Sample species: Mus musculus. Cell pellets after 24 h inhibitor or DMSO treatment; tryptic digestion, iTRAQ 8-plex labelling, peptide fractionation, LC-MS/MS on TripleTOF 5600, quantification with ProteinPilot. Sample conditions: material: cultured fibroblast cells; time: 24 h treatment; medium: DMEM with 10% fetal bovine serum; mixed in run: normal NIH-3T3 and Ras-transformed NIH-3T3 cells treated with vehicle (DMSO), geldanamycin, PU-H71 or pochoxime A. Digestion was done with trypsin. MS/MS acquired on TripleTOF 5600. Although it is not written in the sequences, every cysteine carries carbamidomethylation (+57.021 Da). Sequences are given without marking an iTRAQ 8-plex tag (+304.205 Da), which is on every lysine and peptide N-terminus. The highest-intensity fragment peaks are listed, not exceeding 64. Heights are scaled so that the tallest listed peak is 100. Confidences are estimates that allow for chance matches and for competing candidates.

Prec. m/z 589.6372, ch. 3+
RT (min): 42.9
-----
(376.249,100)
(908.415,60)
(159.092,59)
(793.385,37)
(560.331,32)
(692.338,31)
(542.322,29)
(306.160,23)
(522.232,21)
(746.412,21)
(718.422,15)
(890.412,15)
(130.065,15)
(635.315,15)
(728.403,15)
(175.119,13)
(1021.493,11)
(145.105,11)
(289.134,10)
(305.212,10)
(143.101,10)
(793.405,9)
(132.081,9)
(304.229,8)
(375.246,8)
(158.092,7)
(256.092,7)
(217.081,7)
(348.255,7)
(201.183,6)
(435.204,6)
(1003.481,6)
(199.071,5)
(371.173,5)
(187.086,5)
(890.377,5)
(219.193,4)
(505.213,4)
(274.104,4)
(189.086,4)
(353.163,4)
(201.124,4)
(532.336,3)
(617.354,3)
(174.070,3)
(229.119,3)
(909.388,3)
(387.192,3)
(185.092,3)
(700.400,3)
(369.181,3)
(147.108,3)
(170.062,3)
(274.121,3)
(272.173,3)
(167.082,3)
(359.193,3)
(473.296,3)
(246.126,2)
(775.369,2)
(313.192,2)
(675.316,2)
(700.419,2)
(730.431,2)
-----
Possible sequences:
- APSWIDTGLSEMR [99%]
Mods: only the fixed ones
Formula: C70[13C]7H123N20[15N]O24S
Mass error: -4.4 ppm
Matched intensity: 82%
Cleavages seen: 12 of 12
Species: Mus musculus
Order taken from the database: none
Annotated peaks:
158.092 y1-NH3
159.092 immonium W
167.082 internal PS-H2O
175.119 y1
185.092 internal PS
189.086 internal DT-CO
199.071 internal DT-H2O
201.124 internal LS
217.081 internal DT
229.119 internal ID
256.092 internal DTG-H2O
274.104 internal DTG
289.134 y2-NH3
305.212 tag ion
306.160 y2
348.255 a1
353.163 internal PSW-H2O
359.193 internal TGLS
371.173 internal PSW
376.249 b1
435.204 y3
473.296 b2
505.213 y4-NH3
522.232 y4
532.336 a3
542.322 b3-H2O
560.331 b3
635.315 y5
675.316 y6-NH3
692.338 y6
718.422 a4
728.403 b4-H2O
746.412 b4
775.369 y7-H2O
793.385 y7
890.412 y8-H2O
908.415 y8
1003.481 y9-H2O
1021.493 y9